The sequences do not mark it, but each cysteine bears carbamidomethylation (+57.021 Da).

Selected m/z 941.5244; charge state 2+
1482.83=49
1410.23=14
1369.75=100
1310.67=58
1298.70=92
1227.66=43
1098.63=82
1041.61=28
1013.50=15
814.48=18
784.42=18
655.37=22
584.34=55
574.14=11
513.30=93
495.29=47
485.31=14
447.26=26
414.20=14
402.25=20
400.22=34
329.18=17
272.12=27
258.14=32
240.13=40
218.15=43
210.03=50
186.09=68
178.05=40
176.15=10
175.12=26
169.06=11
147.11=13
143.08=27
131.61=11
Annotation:
b2: 143.08
y1: 175.12
internal EK-H2O: 240.13
internal EK: 258.14
b3: 272.12
internal AEK: 329.18
b4: 400.22
y3: 402.25
internal EGVQ: 414.20
b5-H2O: 495.29
b5: 513.30
b6: 584.34
b7: 655.37
b8: 784.42
y7: 814.48
y9: 1041.61
y10: 1098.63
y11: 1227.66
y12: 1298.70
y13: 1369.75
y14: 1482.83
Sequence: AAEKLAAEGVQAEVINLR, probability 0.99
Modifications: none
Monoisotopic mass: 1881.0320 Da
Matched intensity: 70%
Bonds covered: 11 of 17
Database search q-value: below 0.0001
Species: Leishmania tarentolae
Precursor neutral mass: 1881.034 Da
Order not fixed by the main ion series: V10-Q11, A12-I15, N16-L17

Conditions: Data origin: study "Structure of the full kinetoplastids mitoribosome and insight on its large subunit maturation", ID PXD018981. Organisms in this study: Leishmania tarentolae and Trypanosoma cruzi cruzi. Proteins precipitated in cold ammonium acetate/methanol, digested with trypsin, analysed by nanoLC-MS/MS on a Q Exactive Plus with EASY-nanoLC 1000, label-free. Proteins were cut into peptides with trypsin.